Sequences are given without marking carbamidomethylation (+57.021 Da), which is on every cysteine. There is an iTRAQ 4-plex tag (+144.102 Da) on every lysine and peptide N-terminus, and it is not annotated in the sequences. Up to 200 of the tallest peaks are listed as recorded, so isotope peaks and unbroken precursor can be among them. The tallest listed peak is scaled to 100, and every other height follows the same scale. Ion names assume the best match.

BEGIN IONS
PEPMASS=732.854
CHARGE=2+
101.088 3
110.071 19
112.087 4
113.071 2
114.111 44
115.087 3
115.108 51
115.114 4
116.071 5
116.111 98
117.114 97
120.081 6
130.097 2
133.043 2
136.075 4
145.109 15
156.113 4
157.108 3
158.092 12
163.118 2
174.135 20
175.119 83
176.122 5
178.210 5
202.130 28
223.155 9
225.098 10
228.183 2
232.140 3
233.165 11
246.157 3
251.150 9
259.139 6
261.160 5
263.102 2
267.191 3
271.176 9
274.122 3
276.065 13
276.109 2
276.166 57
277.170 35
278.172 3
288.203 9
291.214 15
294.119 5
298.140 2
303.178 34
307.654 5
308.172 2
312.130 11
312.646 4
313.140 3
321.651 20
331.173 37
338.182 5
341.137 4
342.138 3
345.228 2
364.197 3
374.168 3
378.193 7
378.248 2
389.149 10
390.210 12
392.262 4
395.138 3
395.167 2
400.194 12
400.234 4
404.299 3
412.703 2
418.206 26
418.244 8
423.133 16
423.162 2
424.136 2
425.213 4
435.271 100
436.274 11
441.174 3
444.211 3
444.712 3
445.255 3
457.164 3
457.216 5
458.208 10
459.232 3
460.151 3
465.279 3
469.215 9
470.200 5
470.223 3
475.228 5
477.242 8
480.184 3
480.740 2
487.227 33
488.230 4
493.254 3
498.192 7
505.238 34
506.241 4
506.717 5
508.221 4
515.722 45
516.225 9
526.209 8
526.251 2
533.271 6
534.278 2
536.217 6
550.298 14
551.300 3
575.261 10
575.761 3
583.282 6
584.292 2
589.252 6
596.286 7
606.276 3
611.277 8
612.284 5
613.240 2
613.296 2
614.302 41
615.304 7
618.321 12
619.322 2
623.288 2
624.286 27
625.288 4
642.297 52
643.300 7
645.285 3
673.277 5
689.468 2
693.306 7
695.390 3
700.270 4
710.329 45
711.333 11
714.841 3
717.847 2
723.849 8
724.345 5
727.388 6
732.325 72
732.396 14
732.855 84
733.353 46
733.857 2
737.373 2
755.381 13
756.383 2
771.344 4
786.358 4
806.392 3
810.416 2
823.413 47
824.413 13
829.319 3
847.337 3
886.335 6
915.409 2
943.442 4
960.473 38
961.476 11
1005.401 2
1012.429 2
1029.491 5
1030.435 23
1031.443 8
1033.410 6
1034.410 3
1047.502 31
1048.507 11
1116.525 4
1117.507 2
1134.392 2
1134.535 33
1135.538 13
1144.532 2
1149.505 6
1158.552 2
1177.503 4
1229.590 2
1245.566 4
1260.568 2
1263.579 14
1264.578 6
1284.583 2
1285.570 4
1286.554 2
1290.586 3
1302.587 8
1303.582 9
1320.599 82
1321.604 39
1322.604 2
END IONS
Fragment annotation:
y1+: 175.119
y2+: 288.203
y3+: 435.271
y4+: 550.298
y5+: 710.329
y6+: 823.413
y7+: 960.473
y7++: 480.740
y8+: 1047.502
y9+: 1134.535
y10+: 1263.579
b1+: 202.130
b2+: 331.173
b3+: 418.206
b4+: 505.238
b5+: 642.297
b5++: 321.651
b6+: 755.381
b6++: 378.193
b7+: 915.409
b7++: 458.208
b8+: 1030.435
b8++: 515.722
b9+: 1177.503
b9++: 589.252
b10+: 1290.586
y1-H2O+: 157.108
y1-NH3+: 158.092
y2-NH3+: 271.176
y3-NH3+: 418.244
y4-NH3+: 533.271
y5-NH3+: 693.306
y6-NH3+: 806.392
y7-NH3+: 943.442
y8-H2O+: 1029.491
y9-H2O+: 1116.525
y9-NH3+: 1117.507
y10-H2O+: 1245.566
y10-H2O++: 623.288
b3-H2O+: 400.194
b4-H2O+: 487.227
b5-H2O+: 624.286
b5-H2O++: 312.646
b6-H2O+: 737.373
b8-H2O+: 1012.429
b8-H2O++: 506.717
a1+: 174.135
a2+: 303.178
a3+: 390.210
a4+: 477.242
a5+: 614.302
a6+: 727.388
a9+: 1149.505
precursor-H2O++: 723.849
precursor++: 732.855
int HI-CO: 223.155
int SH: 225.098
int FI-CO: 233.165
int HI: 251.150
int FI: 261.160
int DF: 263.102
int IC: 274.122
int CD: 276.065
int SSH-H2O: 294.119
int SSH: 312.130
int SHI: 338.182
int ICD: 389.149
int CDF: 423.133
int SSHI: 425.213
int ESSH: 441.174
int HICD: 526.209
int ICDF: 536.217
imm(H): 110.071
imm(R-NH3): 112.087
imm(F): 120.081
imm(C(cam)): 133.043
intact tag: 145.109
reporter: 114.111
reporter: 115.108
reporter: 115.114
reporter: 116.111
reporter: 117.114
y1+ isotope: 176.122
int CDF isotope: 424.136
y3+ isotope: 436.274
b4-H2O+ isotope: 488.230
b4+ isotope: 506.241
b8++ isotope: 516.225
y4-NH3+ isotope: 534.278
y4+ isotope: 551.300
a5+ isotope: 615.304
b5-H2O+ isotope: 625.288
b5+ isotope: 643.300
y5+ isotope: 711.333
precursor-H2O++ isotope: 724.345
precursor++ isotope: 733.353
precursor++ 2nd isotope: 733.857
b6+ isotope: 756.383
y6+ isotope: 824.413
y7+ isotope: 961.476
b8+ isotope: 1031.443
y8+ isotope: 1048.507
y9+ isotope: 1135.538
y10+ isotope: 1264.578
Sequence: GESSHICDFIR
Confidence in the match: very strong, 99%
Molecular formula: C59[13C]3H97N18[15N]O20S | Theoretical neutral mass: 1463.6949 Da | Explained intensity: 73% | Bonds covered: 10 of 10 | Protein match: Palmitoyl-protein thioesterase 1 (Ppt1, O88531) | Species: Mus musculus | Neutral mass: 1463.693 Da | Cleavage: one end was not made by the enzyme | Order taken from the database: none

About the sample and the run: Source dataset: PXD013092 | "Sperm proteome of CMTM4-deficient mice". Organism: Mus musculus. The peptides result from digestion with trypsin. MS/MS acquired on Q Exactive.